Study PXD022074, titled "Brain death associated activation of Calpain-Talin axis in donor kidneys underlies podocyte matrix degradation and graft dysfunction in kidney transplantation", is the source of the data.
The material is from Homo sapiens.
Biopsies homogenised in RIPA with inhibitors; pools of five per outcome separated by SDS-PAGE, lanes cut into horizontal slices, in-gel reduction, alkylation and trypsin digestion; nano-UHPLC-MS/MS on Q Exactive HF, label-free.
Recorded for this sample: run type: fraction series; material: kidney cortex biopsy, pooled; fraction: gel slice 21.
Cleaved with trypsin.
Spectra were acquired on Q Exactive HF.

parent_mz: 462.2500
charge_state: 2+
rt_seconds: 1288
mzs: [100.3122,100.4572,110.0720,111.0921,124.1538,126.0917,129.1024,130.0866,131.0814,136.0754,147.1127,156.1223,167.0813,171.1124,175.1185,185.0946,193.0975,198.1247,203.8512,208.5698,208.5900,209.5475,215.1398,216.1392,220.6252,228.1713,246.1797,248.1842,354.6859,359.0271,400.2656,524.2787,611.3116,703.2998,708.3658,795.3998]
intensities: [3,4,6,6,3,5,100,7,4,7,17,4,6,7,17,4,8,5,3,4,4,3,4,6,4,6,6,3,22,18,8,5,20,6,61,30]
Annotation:
y1 +R 175.12
y4 +VYS 524.28
y5 +S 611.31
y6 +P 708.37
y6++ 354.69
y7 +S 795.40
b2-H2O 198.12
immonium Y 136.08
Assignment: KSPSVYSR (99%)
Modifications: none
Molecular formula: C40H66N12O13
Intensity explained: 39%
Protein match: Claudin-8 (CLDN8, P56748)
Position in protein: 214-221
Protein's organism: Homo sapiens
Neutral mass: 922.485 Da